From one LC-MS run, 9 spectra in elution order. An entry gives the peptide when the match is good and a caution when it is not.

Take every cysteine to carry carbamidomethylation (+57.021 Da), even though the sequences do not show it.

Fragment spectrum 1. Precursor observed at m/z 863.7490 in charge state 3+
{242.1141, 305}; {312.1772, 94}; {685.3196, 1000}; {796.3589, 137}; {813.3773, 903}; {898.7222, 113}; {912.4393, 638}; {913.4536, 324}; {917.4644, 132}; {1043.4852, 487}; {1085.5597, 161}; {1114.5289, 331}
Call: GTTSSVLRDPATGTMAMVQGGQMHR, 90%
Matched intensity: 91%; Cleavages seen: 8 of 24; Measured neutral mass: 2588.225 Da
Assigned peaks:
{242.1141, 305} b3-H2O; {312.1772, 94} y2; {685.3196, 1000} y6; {796.3589, 137} y7-NH3; {813.3773, 903} y7; {898.7222, 113} ?; {912.4393, 638} y8; {913.4536, 324} ?; {917.4644, 132} b9; {1043.4852, 487} y9; {1085.5597, 161} b11; {1114.5289, 331} y10

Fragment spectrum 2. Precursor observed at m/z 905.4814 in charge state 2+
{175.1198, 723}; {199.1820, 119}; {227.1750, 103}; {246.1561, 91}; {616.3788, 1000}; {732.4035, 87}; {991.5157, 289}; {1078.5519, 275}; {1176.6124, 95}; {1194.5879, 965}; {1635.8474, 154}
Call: ILEGYRSPYDATVVAR, 90%
Matched intensity: 98%; Cleavages seen: 6 of 15; Measured neutral mass: 1808.948 Da
Assigned peaks:
{175.1198, 723} y1; {199.1820, 119} a2; {227.1750, 103} b2; {246.1561, 91} y2; {616.3788, 1000} y6; {732.4035, 87} b6; {991.5157, 289} y9; {1078.5519, 275} y10; {1176.6124, 95} ?; {1194.5879, 965} b10; {1635.8474, 154} b15

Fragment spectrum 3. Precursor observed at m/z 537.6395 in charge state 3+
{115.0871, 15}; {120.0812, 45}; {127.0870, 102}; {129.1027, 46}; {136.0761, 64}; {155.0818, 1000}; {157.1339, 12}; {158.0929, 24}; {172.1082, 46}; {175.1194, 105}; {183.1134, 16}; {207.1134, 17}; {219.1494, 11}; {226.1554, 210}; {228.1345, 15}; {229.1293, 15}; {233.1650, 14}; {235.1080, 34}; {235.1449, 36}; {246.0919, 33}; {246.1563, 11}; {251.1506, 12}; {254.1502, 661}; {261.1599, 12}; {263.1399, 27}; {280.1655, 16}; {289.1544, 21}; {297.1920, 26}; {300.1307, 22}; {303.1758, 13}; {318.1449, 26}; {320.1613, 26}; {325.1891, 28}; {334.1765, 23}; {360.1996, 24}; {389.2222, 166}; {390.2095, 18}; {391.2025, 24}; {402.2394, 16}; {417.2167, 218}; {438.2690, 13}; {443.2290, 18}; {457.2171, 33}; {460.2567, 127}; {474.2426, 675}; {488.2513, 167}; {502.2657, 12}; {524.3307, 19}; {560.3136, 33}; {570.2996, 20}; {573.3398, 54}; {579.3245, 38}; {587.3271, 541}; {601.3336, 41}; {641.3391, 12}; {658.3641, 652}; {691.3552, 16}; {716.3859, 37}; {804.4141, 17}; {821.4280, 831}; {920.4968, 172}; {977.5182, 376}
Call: GAVFLDENLKHIVR, 60%
Measured neutral mass: 1609.897 Da
Assigned peaks:
{115.0871, 15} ?; {120.0812, 45} imm(F); {127.0870, 102} ?; {129.1027, 46} ?; {136.0761, 64} ?; {155.0818, 1000} ?; {157.1339, 12} ?; {158.0929, 24} y1-NH3; {172.1082, 46} ?; {175.1194, 105} y1; {183.1134, 16} ?; {207.1134, 17} ?; {219.1494, 11} ?; {226.1554, 210} ?; {228.1345, 15} b3; {229.1293, 15} ?; {233.1650, 14} ?; {235.1080, 34} ?; {235.1449, 36} ?; {246.0919, 33} ?; {246.1563, 11} ?; {251.1506, 12} ?; {254.1502, 661} ?; {261.1599, 12} ?; {263.1399, 27} ?; {280.1655, 16} ?; {289.1544, 21} ?; {297.1920, 26} ?; {300.1307, 22} ?; {303.1758, 13} ?; {318.1449, 26} ?; {320.1613, 26} ?; {325.1891, 28} ?; {334.1765, 23} ?; {360.1996, 24} ?; {389.2222, 166} ?; {390.2095, 18} ?; {391.2025, 24} ?; {402.2394, 16} ?; {417.2167, 218} ?; {438.2690, 13} ?; {443.2290, 18} ?; {457.2171, 33} ?; {460.2567, 127} ?; {474.2426, 675} ?; {488.2513, 167} ?; {502.2657, 12} ?; {524.3307, 19} y4; {560.3136, 33} ?; {570.2996, 20} ?; {573.3398, 54} ?; {579.3245, 38} ?; {587.3271, 541} ?; {601.3336, 41} ?; {641.3391, 12} ?; {658.3641, 652} ?; {691.3552, 16} ?; {716.3859, 37} ?; {804.4141, 17} ?; {821.4280, 831} ?; {920.4968, 172} ?; {977.5182, 376} ?

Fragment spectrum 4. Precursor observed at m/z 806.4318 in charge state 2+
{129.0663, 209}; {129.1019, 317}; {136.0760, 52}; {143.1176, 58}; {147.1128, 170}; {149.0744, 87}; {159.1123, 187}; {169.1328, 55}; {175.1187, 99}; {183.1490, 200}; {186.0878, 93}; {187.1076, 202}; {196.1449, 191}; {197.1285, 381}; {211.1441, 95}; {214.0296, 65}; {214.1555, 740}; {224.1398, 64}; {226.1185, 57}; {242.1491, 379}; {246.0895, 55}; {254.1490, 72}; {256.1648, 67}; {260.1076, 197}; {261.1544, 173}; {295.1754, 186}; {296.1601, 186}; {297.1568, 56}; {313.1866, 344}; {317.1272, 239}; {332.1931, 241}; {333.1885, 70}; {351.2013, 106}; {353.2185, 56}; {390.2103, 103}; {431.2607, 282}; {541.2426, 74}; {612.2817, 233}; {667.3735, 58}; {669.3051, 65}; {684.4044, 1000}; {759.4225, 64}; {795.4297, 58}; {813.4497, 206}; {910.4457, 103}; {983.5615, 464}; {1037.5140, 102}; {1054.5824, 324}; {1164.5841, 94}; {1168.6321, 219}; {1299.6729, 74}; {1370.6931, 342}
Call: QIAMNAGLEPGVVANK, 99%
Matched intensity: 70%; Cleavages seen: 11 of 15; Measured neutral mass: 1610.849 Da
Assigned peaks:
{129.0663, 209} internal-AG; {129.1019, 317} y1-H2O; {136.0760, 52} ?; {143.1176, 58} ?; {147.1128, 170} y1; {149.0744, 87} ?; {159.1123, 187} ?; {169.1328, 55} ?; {175.1187, 99} ?; {183.1490, 200} ?; {186.0878, 93} internal-NA; {187.1076, 202} ?; {196.1449, 191} ?; {197.1285, 381} ?; {211.1441, 95} ?; {214.0296, 65} ?; {214.1555, 740} a2; {224.1398, 64} b2-H2O; {226.1185, 57} ?; {242.1491, 379} b2; {246.0895, 55} internal-MN; {254.1490, 72} internal-PGV; {256.1648, 67} internal-GVV; {260.1076, 197} ?; {261.1544, 173} y2; {295.1754, 186} b3-H2O; {296.1601, 186} b3-NH3; {297.1568, 56} ?; {313.1866, 344} b3; {317.1272, 239} internal-AMN; {332.1931, 241} y3; {333.1885, 70} ?; {351.2013, 106} ?; {353.2185, 56} internal-PGVV; {390.2103, 103} ?; {431.2607, 282} y4; {541.2426, 74} b5-NH3; {612.2817, 233} b6-NH3; {667.3735, 58} y7-NH3; {669.3051, 65} b7-NH3; {684.4044, 1000} y7; {759.4225, 64} ?; {795.4297, 58} y8-H2O; {813.4497, 206} y8; {910.4457, 103} b9-H2O; {983.5615, 464} y10; {1037.5140, 102} ?; {1054.5824, 324} y11; {1164.5841, 94} ?; {1168.6321, 219} y12; {1299.6729, 74} y13; {1370.6931, 342} ?

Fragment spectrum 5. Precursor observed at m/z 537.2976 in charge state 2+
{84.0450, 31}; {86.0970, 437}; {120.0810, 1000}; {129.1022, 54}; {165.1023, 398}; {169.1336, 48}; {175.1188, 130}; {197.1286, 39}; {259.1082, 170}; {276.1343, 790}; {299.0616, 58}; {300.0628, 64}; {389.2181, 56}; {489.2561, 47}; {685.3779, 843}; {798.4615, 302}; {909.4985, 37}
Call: FQLPVAGWR, 99%
Matched intensity: 87%; Cleavages seen: 4 of 8; Measured neutral mass: 1072.581 Da
Assigned peaks:
{84.0450, 31} imm(Q-NH3); {86.0970, 437} imm(L/I); {120.0810, 1000} imm(F); {129.1022, 54} ?; {165.1023, 398} ?; {169.1336, 48} internal-PV-CO; {175.1188, 130} y1; {197.1286, 39} internal-PV; {259.1082, 170} b2-NH3; {276.1343, 790} b2; {299.0616, 58} ?; {300.0628, 64} ?; {389.2181, 56} b3; {489.2561, 47} y4; {685.3779, 843} y6; {798.4615, 302} y7; {909.4985, 37} y8-NH3

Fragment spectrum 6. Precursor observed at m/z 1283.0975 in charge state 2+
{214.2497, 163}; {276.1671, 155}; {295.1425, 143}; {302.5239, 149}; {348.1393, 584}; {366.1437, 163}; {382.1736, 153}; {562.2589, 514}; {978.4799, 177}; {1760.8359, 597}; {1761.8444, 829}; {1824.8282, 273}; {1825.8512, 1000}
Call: MSFFVQPTQEVYEGM[+15.9949]VIGENSR at M+1, 35% / MSFFVQPTEEVYEGM[+15.9949]VIGENSR, 25%
The fragments do not clearly separate these candidates.
Measured neutral mass: 2564.180 Da (M+1 peak)
Assigned peaks, assuming the first:
{214.2497, 163} ?; {276.1671, 155} ?; {295.1425, 143} ?; {302.5239, 149} ?; {348.1393, 584} b3-H2O; {366.1437, 163} b3; {382.1736, 153} internal-SFF; {562.2589, 514} y5; {978.4799, 177} y9; {1760.8359, 597} y16-CH4SO; {1761.8444, 829} y16-CH4SO+i; {1824.8282, 273} y16; {1825.8512, 1000} b16-CH4SO

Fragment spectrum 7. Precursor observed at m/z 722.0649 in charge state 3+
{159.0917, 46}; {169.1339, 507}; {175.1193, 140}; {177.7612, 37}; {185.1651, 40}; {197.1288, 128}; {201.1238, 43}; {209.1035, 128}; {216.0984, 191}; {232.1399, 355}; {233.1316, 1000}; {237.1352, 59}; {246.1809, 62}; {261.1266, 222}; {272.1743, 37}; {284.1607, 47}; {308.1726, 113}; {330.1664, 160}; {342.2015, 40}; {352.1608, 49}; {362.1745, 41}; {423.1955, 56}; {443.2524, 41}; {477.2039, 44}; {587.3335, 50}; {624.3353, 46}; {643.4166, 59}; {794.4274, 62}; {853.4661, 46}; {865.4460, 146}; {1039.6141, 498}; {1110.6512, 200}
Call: M[+15.9949]ITDLIDVHAPAIDVQGLVK, 90%
Matched intensity: 64%; Cleavages seen: 7 of 19; Measured neutral mass: 2163.173 Da
Assigned peaks:
{159.0917, 46} ?; {169.1339, 507} ?; {175.1193, 140} ?; {177.7612, 37} ?; {185.1651, 40} ?; {197.1288, 128} b2-CH4SO; {201.1238, 43} ?; {209.1035, 128} internal-HA; {216.0984, 191} ?; {232.1399, 355} ?; {233.1316, 1000} a2; {237.1352, 59} internal-VH; {246.1809, 62} y2; {261.1266, 222} b2; {272.1743, 37} ?; {284.1607, 47} ?; {308.1726, 113} internal-VHA; {330.1664, 160} internal-ITD; {342.2015, 40} internal-DLI; {352.1608, 49} internal-DVH; {362.1745, 41} b3; {423.1955, 56} internal-DVHA; {443.2524, 41} internal-ITDL; {477.2039, 44} b4; {587.3335, 50} ?; {624.3353, 46} internal-PAIDVQ; {643.4166, 59} y6; {794.4274, 62} ?; {853.4661, 46} b8-CH4SO; {865.4460, 146} ?; {1039.6141, 498} y10; {1110.6512, 200} y11

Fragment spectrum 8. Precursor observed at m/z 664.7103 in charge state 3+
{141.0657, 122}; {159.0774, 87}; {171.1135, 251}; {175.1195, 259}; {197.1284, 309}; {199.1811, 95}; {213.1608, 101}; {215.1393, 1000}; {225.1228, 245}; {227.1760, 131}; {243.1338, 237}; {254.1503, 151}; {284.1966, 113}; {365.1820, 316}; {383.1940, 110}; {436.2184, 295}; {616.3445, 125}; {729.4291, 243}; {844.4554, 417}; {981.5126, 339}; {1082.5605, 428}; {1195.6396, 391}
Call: ELGTAVLLITHDLGLAAER, 90%
Matched intensity: 81%; Cleavages seen: 8 of 18; Measured neutral mass: 1991.109 Da
Assigned peaks:
{141.0657, 122} internal-GT-H2O; {159.0774, 87} internal-GT; {171.1135, 251} internal-LG; {175.1195, 259} y1; {197.1284, 309} ?; {199.1811, 95} internal-LL-CO; {213.1608, 101} internal-VL; {215.1393, 1000} a2; {225.1228, 245} b2-H2O; {227.1760, 131} internal-LL; {243.1338, 237} b2; {254.1503, 151} ?; {284.1966, 113} internal-AVL; {365.1820, 316} ?; {383.1940, 110} b4-H2O; {436.2184, 295} ?; {616.3445, 125} y6; {729.4291, 243} y7; {844.4554, 417} y8; {981.5126, 339} y9; {1082.5605, 428} y10; {1195.6396, 391} y11

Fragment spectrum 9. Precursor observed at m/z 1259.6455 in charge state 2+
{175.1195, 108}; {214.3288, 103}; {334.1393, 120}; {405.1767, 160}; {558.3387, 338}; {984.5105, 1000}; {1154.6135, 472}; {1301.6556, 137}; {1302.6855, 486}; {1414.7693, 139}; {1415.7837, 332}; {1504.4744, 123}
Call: AFDALVDSADVLFGIPDVDAGALAR, 90%
Matched intensity: 66%; Cleavages seen: 7 of 24; Measured neutral mass: 2517.276 Da
Assigned peaks:
{175.1195, 108} y1; {214.3288, 103} ?; {334.1393, 120} b3; {405.1767, 160} b4; {558.3387, 338} y6; {984.5105, 1000} y10; {1154.6135, 472} y12; {1301.6556, 137} ?; {1302.6855, 486} ?; {1414.7693, 139} y14; {1415.7837, 332} ?; {1504.4744, 123} ?

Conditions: The sample was sourced from Microbacterium sp. Digestion protease: trypsin. Mass spectrometer: Q Exactive HF.